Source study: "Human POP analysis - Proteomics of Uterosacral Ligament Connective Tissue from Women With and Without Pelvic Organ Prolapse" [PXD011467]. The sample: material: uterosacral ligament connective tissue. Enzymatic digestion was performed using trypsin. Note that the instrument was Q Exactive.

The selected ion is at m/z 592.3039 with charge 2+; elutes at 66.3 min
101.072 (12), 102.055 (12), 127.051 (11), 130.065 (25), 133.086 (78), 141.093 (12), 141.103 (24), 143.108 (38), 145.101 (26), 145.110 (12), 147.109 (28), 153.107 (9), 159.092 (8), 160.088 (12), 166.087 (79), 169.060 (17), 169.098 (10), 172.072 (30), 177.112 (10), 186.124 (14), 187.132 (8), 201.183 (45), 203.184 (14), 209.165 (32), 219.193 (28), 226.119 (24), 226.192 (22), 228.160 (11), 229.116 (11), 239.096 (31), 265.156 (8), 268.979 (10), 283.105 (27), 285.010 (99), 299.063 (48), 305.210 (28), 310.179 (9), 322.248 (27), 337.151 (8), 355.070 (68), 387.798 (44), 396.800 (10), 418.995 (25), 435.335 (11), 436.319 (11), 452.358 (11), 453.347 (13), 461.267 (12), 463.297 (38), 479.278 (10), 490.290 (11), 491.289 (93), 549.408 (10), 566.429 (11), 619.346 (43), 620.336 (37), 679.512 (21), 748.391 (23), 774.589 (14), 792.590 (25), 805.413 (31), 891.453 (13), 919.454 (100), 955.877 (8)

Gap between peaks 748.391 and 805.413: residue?
Delta = 57.022; match: glycine (G) (residue mass 57.021).

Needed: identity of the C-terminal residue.
Phenylalanine, written F.

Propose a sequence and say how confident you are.
[iTRAQ8plex]-WQEGNVF (confidence 98%)

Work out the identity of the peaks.
101.072: imm. Q; 102.055: imm. E; 159.092: imm. W; 166.087: y1; 265.156: y2; 305.210: intact tag; 463.297: a1; 491.289: b1; 619.346: b2; 748.391: b3; 805.413: b4; 919.454: b5

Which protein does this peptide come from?
Immunoglobulin heavy constant gamma 4 (IGHG4, P01861), residues 297 to 303.

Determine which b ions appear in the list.
b1, b2, b3, b4 and b5.

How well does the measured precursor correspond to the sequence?
The mass error is -3.7 ppm, as the calculated m/z is 592.3061.

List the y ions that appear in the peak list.
y1 and y2.